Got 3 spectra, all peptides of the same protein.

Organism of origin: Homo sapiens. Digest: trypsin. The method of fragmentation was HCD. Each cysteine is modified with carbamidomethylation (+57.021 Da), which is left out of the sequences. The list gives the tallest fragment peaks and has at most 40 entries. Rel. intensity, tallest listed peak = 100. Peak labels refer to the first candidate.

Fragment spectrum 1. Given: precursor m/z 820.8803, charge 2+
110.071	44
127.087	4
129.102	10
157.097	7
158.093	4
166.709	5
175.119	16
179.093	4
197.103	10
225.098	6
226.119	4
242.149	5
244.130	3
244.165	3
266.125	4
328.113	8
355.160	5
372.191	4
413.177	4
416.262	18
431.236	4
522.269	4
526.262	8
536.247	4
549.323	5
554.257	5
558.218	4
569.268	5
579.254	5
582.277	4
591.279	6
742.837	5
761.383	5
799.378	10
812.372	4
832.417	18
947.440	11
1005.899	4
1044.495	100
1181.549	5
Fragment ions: H immonium 110.07; a1 129.10; b1 157.10; y1-NH3 158.09; y1 175.12; int SH-CO 197.10; int SH 225.10; b2-H2O 226.12; int LQ 242.15; b2 244.13; b3-H2O 355.16; y3 416.26; b5-H2O 579.25; y10-H2O²⁺ 582.28; y10²⁺ 591.28; y13²⁺ 742.84; y6 761.38; prec-NH3²⁺ 812.37; y7 832.42; y8 947.44; y9 1044.50; y10 1181.55
Proposed sequence: (carb)-LSESHPDATEDLQR
Reliability: very high, 99%

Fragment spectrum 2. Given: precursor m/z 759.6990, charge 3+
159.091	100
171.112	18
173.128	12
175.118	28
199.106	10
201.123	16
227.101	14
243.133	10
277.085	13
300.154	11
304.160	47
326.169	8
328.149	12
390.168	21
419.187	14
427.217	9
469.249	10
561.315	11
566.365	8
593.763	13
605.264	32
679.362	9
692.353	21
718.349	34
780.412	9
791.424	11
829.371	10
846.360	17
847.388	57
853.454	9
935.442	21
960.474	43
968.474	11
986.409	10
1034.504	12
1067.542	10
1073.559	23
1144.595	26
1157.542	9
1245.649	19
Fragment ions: W immonium 159.09; y1 175.12; int EI 243.13; b2 277.09; y2 304.16; b3-CH4SO 326.17; b3 390.17; y3 419.19; y4 605.26; y5 718.35; b7 846.36; y6 847.39; y7 960.47; y8 1073.56; y9 1144.60; y10 1245.65
Proposed sequence: M(ox)EILDNNWTALLELWDER
Reliability: very high, 99%
Apparently also in the isolation window: TPEVTCVVVDVSHEDPEVQFNWYVDGVEVHNAK, charge 5, m/z 760.36; its peaks: b2 199.11; b3 328.15; b4 427.22; y4 469.25; y8 853.45; y9 968.47; y10 1067.54

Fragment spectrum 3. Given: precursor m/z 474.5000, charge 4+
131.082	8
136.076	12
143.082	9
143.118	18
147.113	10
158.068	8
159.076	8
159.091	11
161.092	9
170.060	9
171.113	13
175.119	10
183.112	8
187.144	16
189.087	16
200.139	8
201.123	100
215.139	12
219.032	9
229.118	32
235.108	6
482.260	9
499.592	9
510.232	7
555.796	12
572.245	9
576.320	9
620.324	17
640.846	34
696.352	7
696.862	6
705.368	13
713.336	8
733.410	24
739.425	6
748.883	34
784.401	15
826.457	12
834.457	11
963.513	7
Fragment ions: int AS-CO 131.08; int VA-CO 143.12; int AS 159.08; int VA 171.11; y1 175.12; a2 201.12; b2 229.12; y8²⁺ 482.26; y13³⁺ 499.59; y9²⁺ 555.80; y11²⁺ 640.85; y12²⁺ 705.37; y6 739.43; y13²⁺ 748.88; y14²⁺ 784.40; y7 826.46; y8 963.51
Proposed sequence: DLVASEGLFHSHKGLER
Reliability: very high, 99%

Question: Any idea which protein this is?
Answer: Spectrin alpha chain, erythrocytic 1 (SPTA1, P02549).